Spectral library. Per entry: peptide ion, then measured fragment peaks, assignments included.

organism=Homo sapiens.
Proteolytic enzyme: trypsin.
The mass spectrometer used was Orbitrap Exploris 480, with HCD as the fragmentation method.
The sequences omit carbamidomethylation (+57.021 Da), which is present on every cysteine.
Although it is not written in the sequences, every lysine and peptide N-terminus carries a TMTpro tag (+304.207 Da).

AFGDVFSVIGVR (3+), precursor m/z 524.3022
MZ:110.071 | rel:7
MZ:115.087 | rel:3
MZ:116.071 | rel:2
MZ:120.081 | rel:100 | id:F immonium
MZ:136.062 | rel:2
MZ:136.076 | rel:4
MZ:157.097 | rel:4 | id:internal GV
MZ:158.092 | rel:9 | id:y1-NH3
MZ:159.113 | rel:7 | id:internal SV-CO
MZ:169.133 | rel:2
MZ:175.119 | rel:19 | id:y1
MZ:180.102 | rel:5
MZ:185.165 | rel:3
MZ:187.107 | rel:5 | id:internal SV
MZ:199.180 | rel:2
MZ:207.112 | rel:4 | id:internal FS-CO
MZ:217.097 | rel:4 | id:internal FS-H2O
MZ:226.118 | rel:2
MZ:230.170 | rel:11
MZ:235.107 | rel:4 | id:internal FS
MZ:257.161 | rel:2 | id:y2-NH3
MZ:267.682 | rel:6
MZ:274.187 | rel:3 | id:y2
MZ:299.681 | rel:2
MZ:305.214 | rel:14 | id:cleaved tag
MZ:314.182 | rel:8 | id:y3-NH3
MZ:316.165 | rel:5
MZ:320.124 | rel:3 | id:internal FGD
MZ:324.223 | rel:4
MZ:331.208 | rel:16 | id:y3
MZ:348.256 | rel:3 | id:a1
MZ:357.213 | rel:2 | id:internal SVIG
MZ:376.251 | rel:23 | id:b1
MZ:388.288 | rel:4
MZ:390.303 | rel:6
MZ:418.298 | rel:22
MZ:427.266 | rel:7 | id:y4-NH3
MZ:444.293 | rel:24 | id:y4
MZ:451.320 | rel:24
MZ:461.304 | rel:2
MZ:507.333 | rel:2
MZ:517.366 | rel:14
MZ:531.383 | rel:2
MZ:534.356 | rel:17
MZ:543.361 | rel:15 | id:y5
MZ:580.340 | rel:8 | id:b3
MZ:588.404 | rel:3
MZ:598.354 | rel:11
MZ:618.414 | rel:5
MZ:623.383 | rel:2
MZ:630.393 | rel:37 | id:y6
MZ:646.409 | rel:51
MZ:648.448 | rel:2
MZ:694.365 | rel:4
MZ:695.368 | rel:85 | id:b4
MZ:711.440 | rel:3
MZ:717.482 | rel:3
MZ:745.477 | rel:22
MZ:759.450 | rel:3 | id:y7-H2O
MZ:766.439 | rel:4 | id:a5
MZ:777.461 | rel:18 | id:y7
MZ:794.436 | rel:20 | id:b5
MZ:858.565 | rel:5
MZ:1010.524 | rel:3 | id:b7-H2O
Posterior probability: 99%